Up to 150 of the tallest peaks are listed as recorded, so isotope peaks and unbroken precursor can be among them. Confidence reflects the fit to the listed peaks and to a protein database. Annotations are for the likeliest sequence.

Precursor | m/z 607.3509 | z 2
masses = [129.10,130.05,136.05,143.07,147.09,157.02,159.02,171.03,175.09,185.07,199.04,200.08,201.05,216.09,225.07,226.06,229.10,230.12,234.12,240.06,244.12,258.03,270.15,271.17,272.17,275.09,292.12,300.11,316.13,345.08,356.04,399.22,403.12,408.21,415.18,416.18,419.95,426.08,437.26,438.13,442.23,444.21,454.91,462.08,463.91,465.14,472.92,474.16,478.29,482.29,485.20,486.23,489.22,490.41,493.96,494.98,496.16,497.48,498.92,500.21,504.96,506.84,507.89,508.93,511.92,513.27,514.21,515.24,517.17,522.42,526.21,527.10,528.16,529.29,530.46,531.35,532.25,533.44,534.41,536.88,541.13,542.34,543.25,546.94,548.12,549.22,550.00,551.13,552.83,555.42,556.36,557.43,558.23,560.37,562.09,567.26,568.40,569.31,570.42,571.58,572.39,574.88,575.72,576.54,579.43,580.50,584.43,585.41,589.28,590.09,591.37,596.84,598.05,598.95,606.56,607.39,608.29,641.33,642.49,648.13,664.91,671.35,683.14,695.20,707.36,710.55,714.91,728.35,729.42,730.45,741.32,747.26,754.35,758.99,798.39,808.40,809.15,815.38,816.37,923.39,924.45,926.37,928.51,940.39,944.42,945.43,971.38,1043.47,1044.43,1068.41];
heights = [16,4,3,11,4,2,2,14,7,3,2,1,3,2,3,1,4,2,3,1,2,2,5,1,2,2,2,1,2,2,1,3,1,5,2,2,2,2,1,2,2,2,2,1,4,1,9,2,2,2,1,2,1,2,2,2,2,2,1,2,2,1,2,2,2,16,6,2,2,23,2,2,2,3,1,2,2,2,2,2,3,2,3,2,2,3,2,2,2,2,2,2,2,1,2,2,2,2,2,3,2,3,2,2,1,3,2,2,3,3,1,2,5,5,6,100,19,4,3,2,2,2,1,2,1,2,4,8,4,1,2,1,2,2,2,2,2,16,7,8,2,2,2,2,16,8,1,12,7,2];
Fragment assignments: y1 at 175.09, y3 at 416.18, y4 at 513.27, y5 at 641.33, y6 at 728.35, y7 at 815.38, y7²⁺ at 408.21, y8 at 944.42, y8²⁺ at 472.92, y9 at 1043.47, y9²⁺ at 522.42, b2 at 171.03, b3 at 270.15, b5 at 486.23, b8 at 798.39, y1-H2O at 157.02, a2 at 143.07, y4 isotope at 514.21, y6 isotope at 729.42, y7 isotope at 816.37, y8 isotope at 945.43, y9 isotope at 1044.43
Top hit: AVVESSKPLQR
Confidence in the match: 99%
Modifications: none
Molecular formula: C52H92N16O17
Theoretical neutral mass: 1212.6826 Da
Precursor error: +3.8 ppm
Matched intensity: 32%
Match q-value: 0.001
Taxon: Exaiptasia diaphana
Order not fixed by the main ion series: A1-V2, L9-Q10

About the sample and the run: Species sampled: Exaiptasia diaphana. The sample: material: host tissue fraction (symbionts removed). Enzymatic digestion was performed using trypsin. Instrument = Orbitrap Fusion Lumos; fragmentation = HCD. Expect fragment mass errors of up to 0.5 m/z.